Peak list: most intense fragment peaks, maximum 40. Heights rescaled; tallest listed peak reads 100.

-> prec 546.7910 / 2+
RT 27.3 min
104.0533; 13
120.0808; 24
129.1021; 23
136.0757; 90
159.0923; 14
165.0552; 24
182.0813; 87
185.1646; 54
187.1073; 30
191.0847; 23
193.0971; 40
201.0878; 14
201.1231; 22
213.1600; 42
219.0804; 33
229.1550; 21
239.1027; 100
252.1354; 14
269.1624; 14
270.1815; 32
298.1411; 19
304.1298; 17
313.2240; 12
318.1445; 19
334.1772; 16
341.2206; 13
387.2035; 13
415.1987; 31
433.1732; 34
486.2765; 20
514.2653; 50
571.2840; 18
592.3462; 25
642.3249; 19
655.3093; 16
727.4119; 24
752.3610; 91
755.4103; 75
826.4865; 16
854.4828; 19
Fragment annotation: 182.0813 y1 +Y, 239.1027 y2 +G, 655.3093 y6, 752.3610 y7 +P, 213.1600 b2 +LV, 270.1815 b3 +G, 341.2206 b4 +A, 592.3462 b7 +PPG, 755.4103 b8 +Y, 854.4828 b9 +V, 185.1646 a2, 313.2240 a4, 727.4119 a8, 826.4865 a9, 252.1354 int. PPG, 318.1445 int. PGY, 415.1987 int. PPGY, 514.2653 int. PPGYV, 571.2840 int. PPGYVG, 136.0757 imm Y
Best candidate: LVGAPPGYVGY
Certainty: 99%
PTMs: none; Precursor mass error: +2.1 ppm; Matched intensity: 66%; Bonds covered: 8 of 10; Precursor neutral mass: 1091.567 Da; Termini: one end was not made by the enzyme; Order not shown by the fragments: L1-V2, P6-G7

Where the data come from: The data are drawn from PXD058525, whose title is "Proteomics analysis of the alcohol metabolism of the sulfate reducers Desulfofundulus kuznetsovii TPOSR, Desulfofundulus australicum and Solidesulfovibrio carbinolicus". The sample: organism: Desulfofundulus kuznetsovii; strain: TPOSR; material: cells; genotype: wild type; treatment: electron donor: lactate (control); dose: 20 mM; time: mid-exponential phase; setting: 55 °C. The peptides come from proteins digested with trypsin. Mass spectrometer: Orbitrap Exploris 480. Fragmentation method: HCD.